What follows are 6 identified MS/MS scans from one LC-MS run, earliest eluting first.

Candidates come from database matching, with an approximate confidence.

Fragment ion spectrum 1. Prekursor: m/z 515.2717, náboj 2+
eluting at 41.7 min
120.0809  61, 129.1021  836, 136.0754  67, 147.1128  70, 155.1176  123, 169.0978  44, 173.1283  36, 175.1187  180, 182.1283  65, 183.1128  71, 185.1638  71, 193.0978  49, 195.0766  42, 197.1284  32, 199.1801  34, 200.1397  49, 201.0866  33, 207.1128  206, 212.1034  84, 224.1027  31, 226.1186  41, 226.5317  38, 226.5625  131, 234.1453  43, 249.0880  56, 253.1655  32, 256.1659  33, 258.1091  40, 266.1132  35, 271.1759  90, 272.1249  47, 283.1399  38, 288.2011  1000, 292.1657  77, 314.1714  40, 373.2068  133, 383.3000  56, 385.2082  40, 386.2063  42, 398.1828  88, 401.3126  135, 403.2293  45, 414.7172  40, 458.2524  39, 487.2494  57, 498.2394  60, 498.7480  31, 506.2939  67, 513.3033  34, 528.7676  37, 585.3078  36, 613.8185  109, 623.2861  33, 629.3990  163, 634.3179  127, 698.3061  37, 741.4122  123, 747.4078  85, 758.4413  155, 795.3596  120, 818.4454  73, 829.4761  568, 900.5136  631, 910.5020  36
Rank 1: NPAIFNPEK, 90%
Monoisotopic mass: 1028.5291 Da; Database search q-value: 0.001; Protein match: Glutamate--tRNA ligase (gltX, A0ABX5QQB2); Neutral mass: 1028.529 Da; Order taken from the database: P7-E8
Assignments: imm F at 120.08 | y1-H2O at 129.10 | y1 at 147.11 | b2-NH3 at 195.08 | b2 at 212.10 | b3-NH3 at 266.11 | b3 at 283.14 | y3 at 373.21 | y8^2 at 458.25 | y4 at 487.25 | y5 at 634.32 | y6 at 747.41 | y7 at 818.45
Probable second peptide in the scan: KAAELIDLR/2 at m/z 514.81, with y1 at 175.12 | b2 at 200.14 | b3 at 271.18 | y2 at 288.20 | y3 at 403.23 | b5 at 513.30 | y5 at 629.40 | b7 at 741.41 | y6 at 758.44 | y7 at 829.48 | y8 at 900.51

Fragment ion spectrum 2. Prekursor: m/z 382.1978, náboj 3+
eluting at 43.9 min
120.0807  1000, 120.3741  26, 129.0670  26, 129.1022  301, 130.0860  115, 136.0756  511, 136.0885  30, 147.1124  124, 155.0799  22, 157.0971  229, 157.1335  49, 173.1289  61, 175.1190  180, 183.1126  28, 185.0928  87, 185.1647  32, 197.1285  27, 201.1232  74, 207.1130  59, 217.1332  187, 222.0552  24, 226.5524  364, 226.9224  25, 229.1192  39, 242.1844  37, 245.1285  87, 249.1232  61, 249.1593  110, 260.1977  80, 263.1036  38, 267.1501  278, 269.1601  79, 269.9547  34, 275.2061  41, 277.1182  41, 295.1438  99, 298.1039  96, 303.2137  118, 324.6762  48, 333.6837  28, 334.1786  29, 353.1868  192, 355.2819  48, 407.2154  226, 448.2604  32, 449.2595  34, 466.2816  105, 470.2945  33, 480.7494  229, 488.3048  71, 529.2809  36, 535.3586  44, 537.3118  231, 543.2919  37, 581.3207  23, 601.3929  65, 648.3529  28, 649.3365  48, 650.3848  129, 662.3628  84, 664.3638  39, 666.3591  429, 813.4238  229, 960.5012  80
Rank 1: SPFFEAYKR, 99%
Monoisotopic mass: 1143.5713 Da; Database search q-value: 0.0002; Protein match: Radical SAM protein (CBS1_00705, A0ABX5QPT7); Neutral mass: 1143.572 Da; Order taken from the database: none
Assignments: imm F at 120.08 | imm Y at 136.08 | a2 at 157.10 | y1 at 175.12 | b2 at 185.09 | internal PF-CO at 217.13 | internal PF at 245.13 | internal FE-CO at 249.12 | internal FF-CO at 267.15 | y4^2 at 269.16 | internal FE at 277.12 | internal FF at 295.14 | y2 at 303.21 | y5-H2O^2 at 324.68 | y5^2 at 333.68 | y8^3 at 353.19 | y6^2 at 407.22 | y3-NH3 at 449.26 | y3 at 466.28 | y7^2 at 480.75 | y8^2 at 529.28 | y4 at 537.31 | y5-H2O at 648.35 | y5-NH3 at 649.34 | y5 at 666.36 | y6 at 813.42 | y7 at 960.50

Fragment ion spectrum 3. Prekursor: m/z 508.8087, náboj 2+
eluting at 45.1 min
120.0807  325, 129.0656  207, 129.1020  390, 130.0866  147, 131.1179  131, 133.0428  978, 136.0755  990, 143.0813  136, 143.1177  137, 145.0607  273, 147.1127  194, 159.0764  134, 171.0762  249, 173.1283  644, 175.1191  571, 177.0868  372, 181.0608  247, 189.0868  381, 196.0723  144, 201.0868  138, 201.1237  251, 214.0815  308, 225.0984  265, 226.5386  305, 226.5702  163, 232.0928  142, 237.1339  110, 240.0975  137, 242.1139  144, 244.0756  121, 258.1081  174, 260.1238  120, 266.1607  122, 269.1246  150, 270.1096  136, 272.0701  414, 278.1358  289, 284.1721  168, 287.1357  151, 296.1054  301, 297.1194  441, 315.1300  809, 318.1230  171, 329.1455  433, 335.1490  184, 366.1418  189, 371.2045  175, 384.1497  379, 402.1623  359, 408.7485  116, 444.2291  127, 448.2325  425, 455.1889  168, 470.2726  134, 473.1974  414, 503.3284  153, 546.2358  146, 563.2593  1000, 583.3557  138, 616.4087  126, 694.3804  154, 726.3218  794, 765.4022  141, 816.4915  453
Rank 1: SIAEILSKR, 90%
Monoisotopic mass: 1015.6026 Da; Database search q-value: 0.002; Protein match: Methylmalonyl Co-A mutase-associated GTPase MeaB (CBS1_05580, A0ABX5QRY5); Neutral mass: 1015.603 Da; Order taken from the database: S1-I2, A3-E4, L6-K8
Assignments: a2 at 173.13 | y1 at 175.12 | b2 at 201.12 | y7^2 at 408.75 | y4 at 503.33 | y5 at 616.41 | y7 at 816.49

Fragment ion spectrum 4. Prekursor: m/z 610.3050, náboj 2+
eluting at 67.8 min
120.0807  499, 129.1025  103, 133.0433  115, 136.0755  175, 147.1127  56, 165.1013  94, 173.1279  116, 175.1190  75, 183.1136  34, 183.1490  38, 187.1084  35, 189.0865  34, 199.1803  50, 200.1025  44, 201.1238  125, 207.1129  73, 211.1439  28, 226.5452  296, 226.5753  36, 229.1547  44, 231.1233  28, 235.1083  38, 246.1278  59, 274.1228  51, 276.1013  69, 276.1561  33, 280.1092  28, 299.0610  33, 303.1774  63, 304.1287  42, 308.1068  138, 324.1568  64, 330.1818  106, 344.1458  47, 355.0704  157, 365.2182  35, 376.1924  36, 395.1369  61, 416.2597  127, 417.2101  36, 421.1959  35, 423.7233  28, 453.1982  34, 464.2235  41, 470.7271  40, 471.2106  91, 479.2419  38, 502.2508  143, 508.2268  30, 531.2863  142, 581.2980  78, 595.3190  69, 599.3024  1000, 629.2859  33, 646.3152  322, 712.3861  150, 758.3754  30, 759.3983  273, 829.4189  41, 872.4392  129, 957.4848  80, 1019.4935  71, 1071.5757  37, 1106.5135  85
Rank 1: LSFC(+57.02)LPPEEK, 99%
Monoisotopic mass: 1218.5955 Da; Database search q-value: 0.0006; Protein match: PLP-dependent aminotransferase family protein (CBS1_01045, A0ABX5QUP2); Neutral mass: 1218.595 Da; Order taken from the database: F3-C4, P7-E8
Assignments: imm F at 120.08 | y1-H2O at 129.10 | imm C(cam) at 133.04 | y1 at 147.11 | a2 at 173.13 | b2-H2O at 183.11 | b2 at 201.12 | y2 at 276.16 | internal PPE at 324.16 | b3-H2O at 330.18 | internal SFC(+57.02) at 395.14 | internal PPEE at 453.20 | y4 at 502.25 | b4 at 508.23 | y5-H2O at 581.30 | y5 at 599.30 | y6 at 712.39 | y8 at 1019.49 | y9 at 1106.51
Probable second peptide in the scan: SEKHIYAQIIDDIAGR/3 at m/z 610.32, with y1 at 175.12 | y3 at 303.18 | y4 at 416.26 | y5 at 531.29 | b5 at 595.32 | y6 at 646.32 | y7 at 759.40 | b7 at 829.42 | b8 at 957.48 | y10 at 1071.58

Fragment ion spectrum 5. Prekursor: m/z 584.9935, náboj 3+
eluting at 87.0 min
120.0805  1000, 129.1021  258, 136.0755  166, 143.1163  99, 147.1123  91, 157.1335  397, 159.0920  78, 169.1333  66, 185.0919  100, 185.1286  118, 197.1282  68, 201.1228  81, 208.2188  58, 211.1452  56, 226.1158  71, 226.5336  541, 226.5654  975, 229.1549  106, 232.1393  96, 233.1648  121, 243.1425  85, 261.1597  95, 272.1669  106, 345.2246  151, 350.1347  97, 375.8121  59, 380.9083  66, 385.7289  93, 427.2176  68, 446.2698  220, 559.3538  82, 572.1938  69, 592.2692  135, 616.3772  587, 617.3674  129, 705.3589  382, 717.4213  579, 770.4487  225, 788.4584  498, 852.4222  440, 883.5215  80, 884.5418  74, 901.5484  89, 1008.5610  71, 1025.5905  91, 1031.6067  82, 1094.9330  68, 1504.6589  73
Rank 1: NKYDAIFLATGLTLGR, 99%
Monoisotopic mass: 1751.9570 Da; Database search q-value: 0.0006; Protein match: 4Fe-4S dicluster domain-containing protein (CBS1_07675, A0ABX5QT49); Neutral mass: 1751.959 Da; Order taken from the database: N1-K2, Y3-A5, G15-R16
Assignments: imm F at 120.08 | imm Y at 136.08 | internal AI-CO at 157.13 | internal AI at 185.13 | b2-NH3 at 226.12 | y2 at 232.14 | internal IF-CO at 233.16 | b2 at 243.14 | internal IF at 261.16 | y3 at 345.22 | internal YDA at 350.13 | y8-H2O^2 at 385.73 | y4 at 446.27 | y5 at 559.35 | b5 at 592.27 | y6 at 616.38 | b6 at 705.36 | y7 at 717.42 | y8-H2O at 770.45 | y8 at 788.46 | b7 at 852.42 | y9 at 901.55

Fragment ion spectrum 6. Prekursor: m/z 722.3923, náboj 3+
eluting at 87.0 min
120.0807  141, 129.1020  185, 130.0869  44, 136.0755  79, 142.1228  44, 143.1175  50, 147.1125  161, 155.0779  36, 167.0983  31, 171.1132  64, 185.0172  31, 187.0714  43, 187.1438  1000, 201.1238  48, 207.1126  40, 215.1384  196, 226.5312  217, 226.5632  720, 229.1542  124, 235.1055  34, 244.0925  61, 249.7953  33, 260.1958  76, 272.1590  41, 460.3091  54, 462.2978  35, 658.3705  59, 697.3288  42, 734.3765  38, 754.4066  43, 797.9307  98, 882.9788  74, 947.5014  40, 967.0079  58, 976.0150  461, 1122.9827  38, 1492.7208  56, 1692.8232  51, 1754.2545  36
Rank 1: TIGEGLSMGERYQLAVSLLK, 90%
Monoisotopic mass: 2164.1562 Da; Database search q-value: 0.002; Protein match: ABC transporter substrate-binding protein (CBS1_04840, A0ABX5QRL8); Neutral mass: 2164.155 Da; Order taken from the database: T1-I2, G5-L6, M8-V16
Assignments: y1-H2O at 129.10 | y1-NH3 at 130.09 | imm Y at 136.08 | internal IG-CO at 143.12 | y1 at 147.11 | internal IG at 171.11 | internal GE at 187.07 | y3^2 at 187.14 | internal LS at 201.12 | b2 at 215.14 | internal GEG at 244.09 | y2 at 260.20 | b3 at 272.16 | y4 at 460.31 | y13^2 at 754.41 | y14^2 at 797.93 | y16^2 at 882.98 | y17^2 at 947.50 | y18-H2O^2 at 967.01 | y18^2 at 976.02

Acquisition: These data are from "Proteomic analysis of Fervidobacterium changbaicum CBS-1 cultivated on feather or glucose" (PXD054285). Source organism: Fervidobacterium changbaicum. Comparative shotgun proteomics of the thermophilic bacterium Fervidobacterium changbaicum CBS-1 grown anaerobically on chicken feather or glucose as sole carbon source. Cellular proteome and exoproteome were analysed to find enzymes involved in feather keratin degradation. Digestion of the proteins employed trypsin. Spectrometer: Orbitrap Exploris 480.